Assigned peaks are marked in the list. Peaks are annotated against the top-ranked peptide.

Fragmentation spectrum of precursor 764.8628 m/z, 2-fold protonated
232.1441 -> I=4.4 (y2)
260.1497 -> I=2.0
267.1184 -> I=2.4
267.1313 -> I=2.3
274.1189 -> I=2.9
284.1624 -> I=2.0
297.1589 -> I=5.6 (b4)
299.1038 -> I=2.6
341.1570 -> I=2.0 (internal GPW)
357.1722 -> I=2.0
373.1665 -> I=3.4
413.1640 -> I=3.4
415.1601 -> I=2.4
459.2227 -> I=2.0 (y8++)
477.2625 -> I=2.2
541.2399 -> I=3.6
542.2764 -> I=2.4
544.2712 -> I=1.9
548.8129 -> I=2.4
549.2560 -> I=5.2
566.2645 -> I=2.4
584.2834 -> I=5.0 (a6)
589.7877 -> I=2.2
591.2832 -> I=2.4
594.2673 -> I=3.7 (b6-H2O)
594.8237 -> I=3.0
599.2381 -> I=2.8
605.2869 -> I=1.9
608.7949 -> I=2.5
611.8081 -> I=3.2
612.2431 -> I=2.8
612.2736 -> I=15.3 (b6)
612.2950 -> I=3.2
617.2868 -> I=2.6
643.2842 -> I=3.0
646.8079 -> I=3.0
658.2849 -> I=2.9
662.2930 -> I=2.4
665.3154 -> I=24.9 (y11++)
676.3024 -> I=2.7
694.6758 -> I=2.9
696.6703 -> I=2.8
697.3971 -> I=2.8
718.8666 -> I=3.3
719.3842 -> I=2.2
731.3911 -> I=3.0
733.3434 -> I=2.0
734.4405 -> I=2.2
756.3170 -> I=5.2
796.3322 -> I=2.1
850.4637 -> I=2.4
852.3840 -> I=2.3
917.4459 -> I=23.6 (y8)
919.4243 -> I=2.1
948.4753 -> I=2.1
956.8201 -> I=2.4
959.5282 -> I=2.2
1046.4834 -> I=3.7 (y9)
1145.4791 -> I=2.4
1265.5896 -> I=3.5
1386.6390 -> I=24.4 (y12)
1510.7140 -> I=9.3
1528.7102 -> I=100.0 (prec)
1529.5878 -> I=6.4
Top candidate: AAGPWEPSC[+57.0215]DILGR
Confidence: 0.80

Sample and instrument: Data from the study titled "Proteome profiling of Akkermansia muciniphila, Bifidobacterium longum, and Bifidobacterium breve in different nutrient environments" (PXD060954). The sample is from Akkermansia muciniphila ATCC BAA-835. Conditions of this sample: strain: ATCC BAA-835; treatment: monoculture; medium: BHI base medium; material: cell pellet; time: 24 h. enzyme=trypsin. Recorded on timsTOF Pro.